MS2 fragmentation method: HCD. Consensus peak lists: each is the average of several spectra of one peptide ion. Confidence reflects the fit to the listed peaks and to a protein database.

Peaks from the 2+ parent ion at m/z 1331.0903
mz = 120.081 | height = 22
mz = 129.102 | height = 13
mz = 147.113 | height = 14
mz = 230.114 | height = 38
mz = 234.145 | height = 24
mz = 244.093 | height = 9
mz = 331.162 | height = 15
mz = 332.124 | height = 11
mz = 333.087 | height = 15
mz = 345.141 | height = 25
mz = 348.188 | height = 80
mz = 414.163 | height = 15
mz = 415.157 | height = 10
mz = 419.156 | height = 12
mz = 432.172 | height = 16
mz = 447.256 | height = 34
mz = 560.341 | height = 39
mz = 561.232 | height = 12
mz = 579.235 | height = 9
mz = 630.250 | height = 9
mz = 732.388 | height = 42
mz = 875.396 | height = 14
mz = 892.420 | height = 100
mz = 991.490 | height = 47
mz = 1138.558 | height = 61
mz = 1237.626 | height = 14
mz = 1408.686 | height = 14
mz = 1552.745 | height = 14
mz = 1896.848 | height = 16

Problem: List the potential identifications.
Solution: TQDSFSVDDNGSGNVFVC(cam)GDLVNSK
Certainty: 99%

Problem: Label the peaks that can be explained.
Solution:
- 120.081: Imm-F
- 129.102: y(1)-18
- 147.113: y(1)
- 230.114: b(2)
- 234.145: y(2)
- 244.093: int. QD
- 331.162: y(3)-17
- 333.087: int. C(cam)GD
- 345.141: b(3)
- 348.188: y(3)
- 414.163: b(4)-18
- 432.172: b(4)
- 447.256: y(4)
- 560.341: y(5)
- 561.232: b(5)-18
- 579.235: b(5)
- 732.388: y(7)
- 875.396: y(8)-17
- 892.420: y(8)
- 991.490: y(9)
- 1138.558: y(10)
- 1237.626: y(11)
- 1408.686: y(13)
- 1552.745: y(15)
- 1896.848: y(18)

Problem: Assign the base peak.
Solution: The ion y(8) gives the peak at m/z 892.420; it corresponds to the last 8 residues (CGDLVNSK), charge 1+.

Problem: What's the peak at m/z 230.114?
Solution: m/z: 230.114 | Ion: b(2) | Description: the first 2 residues (TQ), charge 1+

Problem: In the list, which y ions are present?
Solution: y1, y2, y3, y4, y5, y7, y8, y9, y10, y11, y13, y15 and y18.